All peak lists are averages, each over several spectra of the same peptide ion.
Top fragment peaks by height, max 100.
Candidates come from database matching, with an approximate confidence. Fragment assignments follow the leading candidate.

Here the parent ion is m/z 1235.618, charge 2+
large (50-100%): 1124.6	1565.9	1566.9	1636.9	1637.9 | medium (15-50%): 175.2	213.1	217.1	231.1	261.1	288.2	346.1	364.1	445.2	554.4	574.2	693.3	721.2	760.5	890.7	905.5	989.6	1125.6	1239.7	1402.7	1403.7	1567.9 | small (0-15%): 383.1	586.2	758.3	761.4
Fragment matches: y1 +R (175.2), y2 +I (288.2), y6 (760.5), y10 (1124.6), y11 +D (1239.7), y12 +Y (1402.7), y13 +Y (1565.9), y14 +A (1636.9), y17++ +VEL (989.6), b3 +FDT (364.1), b6 +EVE (721.2), b8 +LA (905.5), b3-H2O (346.1), b5-H2O (574.2), a6 (693.3), y6 isotope (761.4), y10 isotope (1125.6), y12 isotope (1403.7), y13 isotope (1566.9), y14 isotope (1637.9)
Best hit: FDTEVELAYYDHGGILPYVIR
P(correct): 99%
Close rivals: none found
PTMs: none

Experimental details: Source organism: Zea mays. Spectra were acquired by HCD fragmentation. Fragment m/z values are accurate only to about 0.5.